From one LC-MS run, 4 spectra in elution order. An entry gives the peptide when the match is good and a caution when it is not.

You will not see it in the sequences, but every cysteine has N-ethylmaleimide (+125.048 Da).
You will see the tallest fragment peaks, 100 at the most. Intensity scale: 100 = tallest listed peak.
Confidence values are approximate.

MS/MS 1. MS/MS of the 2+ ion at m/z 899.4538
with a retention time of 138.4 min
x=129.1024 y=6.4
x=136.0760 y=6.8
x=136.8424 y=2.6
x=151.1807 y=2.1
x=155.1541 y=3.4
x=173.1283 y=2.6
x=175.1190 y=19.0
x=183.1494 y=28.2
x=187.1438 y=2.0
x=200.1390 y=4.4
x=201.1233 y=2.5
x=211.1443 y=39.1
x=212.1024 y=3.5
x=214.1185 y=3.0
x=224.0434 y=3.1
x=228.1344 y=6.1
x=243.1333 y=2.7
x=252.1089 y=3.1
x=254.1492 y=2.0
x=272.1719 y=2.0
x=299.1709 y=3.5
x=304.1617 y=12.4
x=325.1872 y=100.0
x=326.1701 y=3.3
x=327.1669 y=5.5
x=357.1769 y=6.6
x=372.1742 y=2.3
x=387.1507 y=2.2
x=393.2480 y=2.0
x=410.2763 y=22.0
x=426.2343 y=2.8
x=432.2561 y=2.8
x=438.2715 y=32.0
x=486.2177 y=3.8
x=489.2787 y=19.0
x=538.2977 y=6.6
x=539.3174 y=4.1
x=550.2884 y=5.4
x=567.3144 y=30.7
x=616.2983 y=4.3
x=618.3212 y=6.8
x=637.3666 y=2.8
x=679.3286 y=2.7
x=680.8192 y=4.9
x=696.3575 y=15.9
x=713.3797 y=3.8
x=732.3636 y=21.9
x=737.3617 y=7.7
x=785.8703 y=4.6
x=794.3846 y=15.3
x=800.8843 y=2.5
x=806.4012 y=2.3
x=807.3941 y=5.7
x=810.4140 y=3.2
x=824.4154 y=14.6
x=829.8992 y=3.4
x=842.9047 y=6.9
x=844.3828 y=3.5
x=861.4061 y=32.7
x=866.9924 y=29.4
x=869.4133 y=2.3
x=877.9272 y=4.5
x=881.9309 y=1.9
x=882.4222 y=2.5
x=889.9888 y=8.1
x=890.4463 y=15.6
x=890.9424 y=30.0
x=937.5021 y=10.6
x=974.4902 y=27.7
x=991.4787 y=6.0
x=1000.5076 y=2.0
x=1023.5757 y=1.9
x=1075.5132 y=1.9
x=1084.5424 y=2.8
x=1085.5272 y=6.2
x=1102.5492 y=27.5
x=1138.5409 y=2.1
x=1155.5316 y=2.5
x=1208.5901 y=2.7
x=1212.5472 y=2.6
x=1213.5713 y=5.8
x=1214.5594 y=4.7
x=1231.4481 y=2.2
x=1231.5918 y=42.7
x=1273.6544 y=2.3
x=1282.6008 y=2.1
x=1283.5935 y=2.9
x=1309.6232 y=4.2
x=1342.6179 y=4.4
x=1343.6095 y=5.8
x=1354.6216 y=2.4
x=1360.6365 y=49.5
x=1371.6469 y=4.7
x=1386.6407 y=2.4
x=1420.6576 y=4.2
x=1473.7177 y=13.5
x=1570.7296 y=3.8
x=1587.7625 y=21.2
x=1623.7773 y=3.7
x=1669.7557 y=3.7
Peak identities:
mz,ion
175.1190,y1
183.1494,a2
200.1390,internal NL-CO
211.1443,b2
228.1344,internal NL
243.1333,internal LE
299.1709,internal ANL
304.1617,y2
325.1872,b3
357.1769,internal NLE
372.1742,internal LEE
387.1507,internal EEQ
410.2763,a4
432.2561,y3
438.2715,b4
486.2177,internal NLEE
489.2787,y4
539.3174,a5
550.2884,b5-NH3
567.3144,b5
616.2983,y10^2+
618.3212,y5
679.3286,b6-NH3
680.8192,y11^2+
696.3575,b6
732.3636,y6
737.3617,y12^2+
785.8703,y13-NH3^2+
794.3846,y13^2+
806.4012,b7-H2O
807.3941,b7-NH3
824.4154,b7
829.8992,y14^2+
844.3828,y7-NH3
861.4061,y7
890.4463,parent-H2O^2+
890.9424,parent-NH3^2+
937.5021,b8
974.4902,y8
1084.5424,y9-H2O
1085.5272,y9-NH3
1102.5492,y9
1213.5713,y10-H2O
1214.5594,y10-NH3
1231.5918,y10
1309.6232,b11
1342.6179,y11-H2O
1343.6095,y11-NH3
1360.6365,y11
1473.7177,y12
1570.7296,y13-NH3
1587.7625,y13
1623.7773,b14
Hits:
1. [Delta:H(2)C(2)]-IANLEEQLENEGKER 75%
2. other 25%

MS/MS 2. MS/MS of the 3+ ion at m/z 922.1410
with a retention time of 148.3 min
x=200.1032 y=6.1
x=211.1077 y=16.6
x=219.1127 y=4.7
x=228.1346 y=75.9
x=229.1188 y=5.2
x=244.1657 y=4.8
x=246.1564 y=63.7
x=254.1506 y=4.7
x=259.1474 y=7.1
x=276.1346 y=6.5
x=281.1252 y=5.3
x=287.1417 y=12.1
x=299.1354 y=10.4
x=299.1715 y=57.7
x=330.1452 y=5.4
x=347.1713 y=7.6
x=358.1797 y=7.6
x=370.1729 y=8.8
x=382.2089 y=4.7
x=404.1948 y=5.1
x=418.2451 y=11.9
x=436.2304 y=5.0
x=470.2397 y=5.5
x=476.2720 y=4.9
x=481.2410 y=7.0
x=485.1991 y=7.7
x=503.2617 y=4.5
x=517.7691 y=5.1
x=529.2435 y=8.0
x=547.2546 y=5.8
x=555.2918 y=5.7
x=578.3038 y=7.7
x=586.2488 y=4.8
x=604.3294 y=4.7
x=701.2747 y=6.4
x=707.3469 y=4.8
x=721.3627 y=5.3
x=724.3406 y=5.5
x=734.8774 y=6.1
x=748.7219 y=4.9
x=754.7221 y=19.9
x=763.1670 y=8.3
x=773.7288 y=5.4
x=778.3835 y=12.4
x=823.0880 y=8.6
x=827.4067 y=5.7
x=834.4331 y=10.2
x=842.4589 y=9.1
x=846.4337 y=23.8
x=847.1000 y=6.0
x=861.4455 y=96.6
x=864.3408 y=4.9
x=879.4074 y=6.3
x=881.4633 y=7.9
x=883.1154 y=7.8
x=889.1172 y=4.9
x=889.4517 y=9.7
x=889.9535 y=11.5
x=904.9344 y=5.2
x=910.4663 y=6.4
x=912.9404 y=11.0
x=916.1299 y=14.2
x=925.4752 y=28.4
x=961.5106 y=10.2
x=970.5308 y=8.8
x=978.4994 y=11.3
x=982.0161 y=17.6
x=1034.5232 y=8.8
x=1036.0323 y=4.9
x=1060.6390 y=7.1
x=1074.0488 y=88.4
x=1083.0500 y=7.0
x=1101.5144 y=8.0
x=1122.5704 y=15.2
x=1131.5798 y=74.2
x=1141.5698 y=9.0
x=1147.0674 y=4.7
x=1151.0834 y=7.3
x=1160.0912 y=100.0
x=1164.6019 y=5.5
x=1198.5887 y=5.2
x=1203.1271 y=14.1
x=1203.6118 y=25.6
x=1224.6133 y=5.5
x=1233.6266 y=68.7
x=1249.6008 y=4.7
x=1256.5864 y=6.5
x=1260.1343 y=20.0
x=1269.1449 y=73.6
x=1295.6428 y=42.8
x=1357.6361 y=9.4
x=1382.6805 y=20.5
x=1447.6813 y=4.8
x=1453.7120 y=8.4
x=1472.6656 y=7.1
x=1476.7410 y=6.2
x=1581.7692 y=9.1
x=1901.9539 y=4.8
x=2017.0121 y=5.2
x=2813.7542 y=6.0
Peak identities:
mz,ion
200.1032,internal QA
211.1077,b2-NH3
219.1127,internal AF
228.1346,b2
246.1564,y2
254.1506,internal PGV
276.1346,internal AFG
299.1715,b3
347.1713,internal QAF
382.2089,internal QPGV
404.1948,internal QAFG
470.2397,internal GPW[Oxidation]L
503.2617,b5
721.3627,y6
734.8774,y13^2+
846.4337,y23^3+
861.4455,y16^2+
889.1172,y24^3+
889.4517,y24^3+ iso1
916.1299,parent-H2O^3+
925.4752,y17^2+
982.0161,y18^2+
1074.0488,y19-H2O^2+
1083.0500,y19^2+
1122.5704,b10-H2O
1131.5798,y20^2+
1151.0834,y21-H2O^2+
1160.0912,y21^2+
1224.6133,y22-H2O^2+
1233.6266,y22^2+
1260.1343,b23^2+
1269.1449,y23^2+
1295.6428,b24^2+
Hits:
1. VQAFGPW[Oxidation]LQPGVRPNAATHFNVDAR 90%
Theoretical neutral mass: 2763.3994 Da

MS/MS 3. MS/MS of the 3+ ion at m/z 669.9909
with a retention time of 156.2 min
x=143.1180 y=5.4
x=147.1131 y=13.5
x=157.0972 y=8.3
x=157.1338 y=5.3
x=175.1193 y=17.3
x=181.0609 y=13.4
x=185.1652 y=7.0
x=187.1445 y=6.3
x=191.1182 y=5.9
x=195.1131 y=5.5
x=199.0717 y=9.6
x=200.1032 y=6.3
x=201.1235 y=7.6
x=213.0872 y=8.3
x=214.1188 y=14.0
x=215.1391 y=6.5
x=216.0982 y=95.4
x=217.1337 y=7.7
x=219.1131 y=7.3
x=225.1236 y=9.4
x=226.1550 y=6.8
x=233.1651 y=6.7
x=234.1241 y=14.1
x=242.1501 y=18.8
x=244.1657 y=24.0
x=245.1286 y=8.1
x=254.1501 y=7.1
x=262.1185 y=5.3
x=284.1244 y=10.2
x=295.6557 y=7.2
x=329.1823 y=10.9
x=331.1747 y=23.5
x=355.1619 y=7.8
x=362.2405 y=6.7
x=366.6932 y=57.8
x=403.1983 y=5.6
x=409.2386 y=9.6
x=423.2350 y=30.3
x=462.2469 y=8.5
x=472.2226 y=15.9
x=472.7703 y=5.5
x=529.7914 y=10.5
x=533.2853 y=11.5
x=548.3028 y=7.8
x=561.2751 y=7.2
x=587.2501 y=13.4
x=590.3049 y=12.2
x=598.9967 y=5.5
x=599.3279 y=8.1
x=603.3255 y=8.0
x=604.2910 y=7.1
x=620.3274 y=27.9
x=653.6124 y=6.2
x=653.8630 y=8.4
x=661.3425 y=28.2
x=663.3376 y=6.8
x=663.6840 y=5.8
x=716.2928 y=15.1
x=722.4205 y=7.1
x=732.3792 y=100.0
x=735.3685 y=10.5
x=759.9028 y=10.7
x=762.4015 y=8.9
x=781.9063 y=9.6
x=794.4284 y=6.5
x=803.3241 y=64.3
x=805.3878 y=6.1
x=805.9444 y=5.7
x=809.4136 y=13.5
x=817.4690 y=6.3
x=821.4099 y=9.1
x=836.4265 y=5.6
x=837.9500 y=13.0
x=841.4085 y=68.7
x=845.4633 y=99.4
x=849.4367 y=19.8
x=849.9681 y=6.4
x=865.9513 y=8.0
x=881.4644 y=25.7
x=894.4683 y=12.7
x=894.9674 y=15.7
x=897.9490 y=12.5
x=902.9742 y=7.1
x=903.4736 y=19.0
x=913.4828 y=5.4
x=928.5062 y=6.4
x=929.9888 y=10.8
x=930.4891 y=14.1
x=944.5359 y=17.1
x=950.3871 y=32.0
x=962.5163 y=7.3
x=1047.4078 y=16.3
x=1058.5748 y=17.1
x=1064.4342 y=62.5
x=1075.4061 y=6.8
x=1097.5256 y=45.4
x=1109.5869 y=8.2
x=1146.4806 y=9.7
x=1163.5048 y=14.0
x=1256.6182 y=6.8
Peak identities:
mz,ion
147.1131,y1
200.1032,internal QA
214.1188,internal VN
226.1550,a2
234.1241,internal NF-CO
244.1657,y2
254.1501,b2
262.1185,internal NF
295.6557,b6^2+
331.1747,b7^2+
366.6932,b8^2+
423.2350,b9^2+
462.2469,b4
472.2226,y3
472.7703,b10^2+
529.7914,b11^2+
533.2853,b5
587.2501,y4
590.3049,b6
603.3255,b12^2+
661.3425,b7
716.2928,y5
732.3792,b8
803.3241,y6
817.4690,a9
845.4633,b9
944.5359,b10
950.3871,y7
1047.4078,y8-NH3
1058.5748,b11
1064.4342,y8
1146.4806,y9-NH3
1163.5048,y9
Hits:
1. [Delta:H(2)C(2)]-VQAHAGAALVNFSEDCPK 60%
2. other 40%

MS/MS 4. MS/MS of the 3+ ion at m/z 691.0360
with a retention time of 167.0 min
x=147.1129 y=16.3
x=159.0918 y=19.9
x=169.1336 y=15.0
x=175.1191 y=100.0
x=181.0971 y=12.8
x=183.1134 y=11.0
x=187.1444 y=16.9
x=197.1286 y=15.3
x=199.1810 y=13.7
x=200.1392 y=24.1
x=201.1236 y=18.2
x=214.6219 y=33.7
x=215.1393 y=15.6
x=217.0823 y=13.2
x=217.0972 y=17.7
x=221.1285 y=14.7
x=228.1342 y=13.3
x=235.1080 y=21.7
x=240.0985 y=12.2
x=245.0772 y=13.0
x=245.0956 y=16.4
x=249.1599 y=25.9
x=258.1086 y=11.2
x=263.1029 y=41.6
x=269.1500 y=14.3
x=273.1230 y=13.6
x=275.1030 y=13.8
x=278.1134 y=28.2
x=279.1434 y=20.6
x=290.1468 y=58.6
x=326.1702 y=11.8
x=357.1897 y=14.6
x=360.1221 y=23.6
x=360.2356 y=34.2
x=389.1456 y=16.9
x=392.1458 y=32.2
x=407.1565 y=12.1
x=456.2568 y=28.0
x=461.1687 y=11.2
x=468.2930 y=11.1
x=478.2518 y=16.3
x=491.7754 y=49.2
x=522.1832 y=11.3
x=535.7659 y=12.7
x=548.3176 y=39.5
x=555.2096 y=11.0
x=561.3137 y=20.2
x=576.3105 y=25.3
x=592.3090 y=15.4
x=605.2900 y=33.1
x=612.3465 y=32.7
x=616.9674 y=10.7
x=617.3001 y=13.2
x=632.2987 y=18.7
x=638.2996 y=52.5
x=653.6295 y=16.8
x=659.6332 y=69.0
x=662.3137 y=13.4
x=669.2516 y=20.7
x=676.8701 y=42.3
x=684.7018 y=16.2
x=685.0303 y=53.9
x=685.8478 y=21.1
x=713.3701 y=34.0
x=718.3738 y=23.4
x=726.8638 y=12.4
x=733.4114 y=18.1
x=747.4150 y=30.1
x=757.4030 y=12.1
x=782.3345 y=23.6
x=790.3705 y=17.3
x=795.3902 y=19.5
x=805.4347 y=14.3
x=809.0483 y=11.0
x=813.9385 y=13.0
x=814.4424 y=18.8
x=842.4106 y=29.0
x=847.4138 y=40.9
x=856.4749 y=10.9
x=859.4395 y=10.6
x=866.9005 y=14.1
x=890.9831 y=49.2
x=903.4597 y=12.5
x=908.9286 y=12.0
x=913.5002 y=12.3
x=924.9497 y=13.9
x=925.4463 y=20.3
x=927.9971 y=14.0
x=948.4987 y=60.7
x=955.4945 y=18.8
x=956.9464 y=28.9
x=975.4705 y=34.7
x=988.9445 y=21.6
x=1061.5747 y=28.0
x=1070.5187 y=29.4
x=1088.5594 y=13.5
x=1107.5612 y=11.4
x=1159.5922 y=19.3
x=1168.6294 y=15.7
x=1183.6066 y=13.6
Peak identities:
mz,ion
175.1191,y1
214.6219,b3^2+
273.1230,y2-NH3
279.1434,b4^2+
290.1468,y2
456.2568,b7^2+
491.7754,b8^2+
548.3176,b9^2+
605.2900,y5
612.3465,b10^2+
676.8701,b11^2+
684.7018,parent-H2O^3+
685.0303,parent-NH3^3+
718.3738,y6
733.4114,b12^2+
847.4138,y7
890.9831,b15^2+
948.4987,b16^2+
975.4705,y8
1088.5594,y9
1159.5922,y10
Hits:
1. RRDELIQALQEISVEDR with an M+1 precursor 99%
Theoretical neutral mass: 2069.0865 Da

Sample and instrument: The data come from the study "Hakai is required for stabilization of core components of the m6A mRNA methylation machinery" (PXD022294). Sampled organism(s): Drosophila melanogaster. The protein sample was treated with trypsin for digestion. The spectra come from Q Exactive Plus, and fragmentation was by HCD.